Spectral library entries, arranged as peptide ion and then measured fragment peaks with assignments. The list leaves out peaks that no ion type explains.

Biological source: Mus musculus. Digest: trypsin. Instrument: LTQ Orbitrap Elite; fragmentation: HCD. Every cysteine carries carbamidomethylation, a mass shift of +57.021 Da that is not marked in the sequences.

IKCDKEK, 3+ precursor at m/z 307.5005
129.102 100 y1-H2O
130.086 21 y1-NH3
133.043 5 imm. C(cam)
147.112 22 y1
194.115 3 y3-NH3^2+
244.130 4 DK internal
258.144 13 y2-H2O
276.064 10 CD internal
276.155 8 y2
289.133 5 KC internal
331.153 3 y5-H2O^2+
331.646 6 y5-NH3^2+
340.157 14 y5^2+
355.161 2 DKE-H2O internal
373.173 4 DKE internal
386.240 3 y3-H2O
395.200 13 y6-H2O^2+
395.693 29 y6-NH3^2+
404.157 12 KCD internal
404.205 32 y6^2+
404.253 7 y3
501.267 2 y4-H2O
519.278 10 y4
532.255 5 KCDK internal
533.203 16 CDKE internal
661.297 10 y5-H2O
662.287 12 y5-NH3
679.308 45 y5
Confidence: 0.99

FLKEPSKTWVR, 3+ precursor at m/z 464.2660
120.081 100 imm. F
157.097 9 PS-CO internal
175.119 24 y1
185.092 4 PS internal
216.135 7 SK internal
222.124 4 y3-NH3^2+
233.165 68 a2
240.135 25 KE-H2O internal
242.186 9 LK internal
258.146 7 KE internal
261.160 8 b2
274.188 11 y2
281.162 4 y4^2+
313.188 14 PSK internal
371.229 9 LKE internal
415.244 5 y10^3+
428.246 7 y7-H2O^2+
437.252 48 y7^2+
442.229 4 KEPS internal
458.262 6 parent-H2O^3+
460.268 30 y3
492.767 29 y8-H2O^2+
501.773 7 y8^2+
518.298 18 b4
543.303 5 y4-H2O
556.815 7 y9-H2O^2+
561.315 55 y4
565.820 48 y9^2+
613.355 5 y10-H2O^2+
622.362 22 y10^2+
689.410 12 y5
776.441 12 y6
855.482 5 y7-H2O
873.494 69 y7
1002.536 13 y8
Confidence: 0.99

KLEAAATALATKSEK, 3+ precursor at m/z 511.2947
129.102 80 y1-H2O
130.086 10 y1-NH3
147.113 16 y1
157.133 11 AL-CO internal
173.092 21 y3-H2O^2+
185.128 9 AL internal
201.087 10 EA internal
215.139 6 LE-CO internal
230.150 11 TK internal
243.134 8 LE internal
258.145 6 y2-H2O
272.124 6 EAA internal
296.669 6 y5^2+
314.172 8 LEA internal
332.188 14 y6^2+
334.193 23 b7-H2O^2+
343.198 5 b7^2+
345.177 5 y3-H2O
363.188 30 y3
369.712 17 b8-H2O^2+
379.724 5 y7-H2O^2+
388.729 22 y7^2+
424.249 9 y8^2+
442.267 7 b4
446.224 5 TKSE internal
474.773 6 y9^2+
491.283 18 y4
505.289 8 parent-H2O^3+
505.622 17 parent-NH3^3+
513.303 20 b5
574.319 5 y5-H2O
581.327 7 y12^2+
584.340 33 b6
592.330 52 y5
636.844 8 y13-H2O^2+
645.356 13 y6-H2O
645.847 12 y13^2+
646.352 15 y13^2+ isotope
663.367 100 y6
667.377 31 b7-H2O
685.386 25 b7
702.390 12 y14^2+
738.414 16 b8-H2O
756.425 58 b8
776.451 44 y7
847.487 27 y8
869.507 11 b9
948.534 14 y9
1019.570 9 y10
Confidence: 0.99

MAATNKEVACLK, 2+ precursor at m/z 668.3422
129.102 100 y1-H2O
130.086 24 y1-NH3
133.043 17 imm. C(cam)
147.112 39 y1
175.090 43 a2
203.085 56 b2
216.098 19 TN internal
260.197 22 y2
274.122 30 b3
420.228 21 y3
491.263 28 y4
531.786 16 y9^2+
567.303 32 y10^2+
590.337 22 y5
594.316 15 y11-NH3^2+
602.822 37 y11^2+
659.342 15 parent-H2O^2+
659.830 33 parent-NH3^2+
701.355 15 y6-H2O
719.379 39 y6
845.424 16 b8
847.464 29 y7
916.461 15 b9
961.508 26 y8
1062.559 30 y9
1133.600 27 y10
Confidence: 0.99